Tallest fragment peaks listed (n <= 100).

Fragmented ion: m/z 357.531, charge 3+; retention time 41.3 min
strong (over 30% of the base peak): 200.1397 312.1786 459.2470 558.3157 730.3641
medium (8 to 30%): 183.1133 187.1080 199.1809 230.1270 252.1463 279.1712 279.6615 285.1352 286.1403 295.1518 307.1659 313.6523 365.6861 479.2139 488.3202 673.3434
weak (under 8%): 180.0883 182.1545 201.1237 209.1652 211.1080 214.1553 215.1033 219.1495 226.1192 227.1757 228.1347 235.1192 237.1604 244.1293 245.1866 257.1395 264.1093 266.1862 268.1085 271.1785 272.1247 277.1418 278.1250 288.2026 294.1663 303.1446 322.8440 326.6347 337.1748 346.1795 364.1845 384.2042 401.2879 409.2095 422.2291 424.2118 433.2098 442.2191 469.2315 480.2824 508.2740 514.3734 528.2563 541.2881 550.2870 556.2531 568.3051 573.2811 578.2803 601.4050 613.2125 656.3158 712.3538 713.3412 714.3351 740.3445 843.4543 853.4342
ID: NILGDVFHR, 99%
Modifications: none
Bond coverage: 6 of 8
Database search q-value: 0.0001
Precursor neutral mass: 1069.571 Da
Peaks accounted for:
459.25: y3+
200.14: a2+
730.36: y6+
558.32: y4+
312.18: y2+
673.34: y5+
286.14: int LGD
365.69: y6++
199.18: int IL-CO
187.11: int DV-CO
285.14: int FH
295.15: y2-NH3+
279.66: y4++
230.13: y3++
294.17: y2-H2O+
442.22: y3-NH3+
228.13: b2+
337.17: y5++
272.12: int GDV
713.34: y6-NH3+
227.18: int IL
257.14: int FH-CO
422.23: y7++
656.32: y5-NH3+
215.10: int DV
712.35: y6-H2O+
384.20: int VFH
541.29: y4-NH3+
843.45: y7+
211.11: b2-NH3+

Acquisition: Proteomics of empty E. coli prey bdelloplasts left after predation by a Bdellovibrio bacteriovorus mutant lacking the MIDAS adhesin gene bd0875. The aim was to show that predator proteins secreted during failed invasion remain in the dead prey. A single enriched sample was analysed. Experimental condition: organism: Escherichia coli prey with Bdellovibrio bacteriovorus predator; strain: B. bacteriovorus HD100 Δbd0875 on E. coli S17-1; material: empty bdelloplasts enriched by Percoll gradient; genotype: predator deletion of bd0875 (MIDAS adhesin). Peptides were generated by digestion with trypsin. Instrument = Q Exactive; fragmentation = HCD.